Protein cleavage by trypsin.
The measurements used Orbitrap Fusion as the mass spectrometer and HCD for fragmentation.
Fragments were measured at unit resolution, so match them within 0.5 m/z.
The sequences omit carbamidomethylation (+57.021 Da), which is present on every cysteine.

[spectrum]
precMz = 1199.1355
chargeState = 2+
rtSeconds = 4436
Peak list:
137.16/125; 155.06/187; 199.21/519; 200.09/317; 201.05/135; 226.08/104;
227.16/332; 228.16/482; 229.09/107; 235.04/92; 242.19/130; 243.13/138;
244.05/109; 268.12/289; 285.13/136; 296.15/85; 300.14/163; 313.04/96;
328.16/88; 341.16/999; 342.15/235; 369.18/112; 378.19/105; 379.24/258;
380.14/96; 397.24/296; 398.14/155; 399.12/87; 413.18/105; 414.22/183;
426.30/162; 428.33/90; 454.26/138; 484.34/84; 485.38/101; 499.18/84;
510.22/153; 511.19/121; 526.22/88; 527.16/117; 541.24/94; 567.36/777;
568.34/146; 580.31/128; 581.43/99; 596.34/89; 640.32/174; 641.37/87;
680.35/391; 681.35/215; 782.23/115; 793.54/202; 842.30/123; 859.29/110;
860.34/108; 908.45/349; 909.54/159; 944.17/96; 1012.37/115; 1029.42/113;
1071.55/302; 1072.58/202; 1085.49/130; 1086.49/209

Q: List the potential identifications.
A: IINLGESDNEIQYDILGLEIK[+8.0142] (99%)

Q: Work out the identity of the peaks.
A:
| m/z | ion |
|---|---|
| 137.16 | y1-H2O |
| 155.06 | y1 |
| 199.21 | a2 |
| 227.16 | b2 |
| 268.12 | y2 |
| 341.16 | b3 |
| 397.24 | y3 |
| 426.30 | a4 |
| 454.26 | b4 |
| 510.22 | y4 |
| 567.36 | y5 |
| 568.34 | y5 M+1 |
| 640.32 | b6 |
| 641.37 | b6 M+1 |
| 680.35 | y6 |
| 681.35 | y6 M+1 |
| 793.54 | y7 |
| 842.30 | b8 |
| 908.45 | y8 |
| 909.54 | y8 M+1 |
| 944.17 | y16++ |
| 1071.55 | y9 |
| 1072.58 | y9 M+1 |
| 1085.49 | b10 |

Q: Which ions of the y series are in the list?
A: y1, y2, y3, y4, y5, y6, y7, y8, y9 and y16.

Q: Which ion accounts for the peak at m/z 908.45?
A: m/z 908.45 is identified as y8, representing the last 8 residues (DILGLEIK), charge 1+.

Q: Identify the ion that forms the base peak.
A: Identity of m/z 341.16: b3 - the first 3 residues (IIN), charge 1+.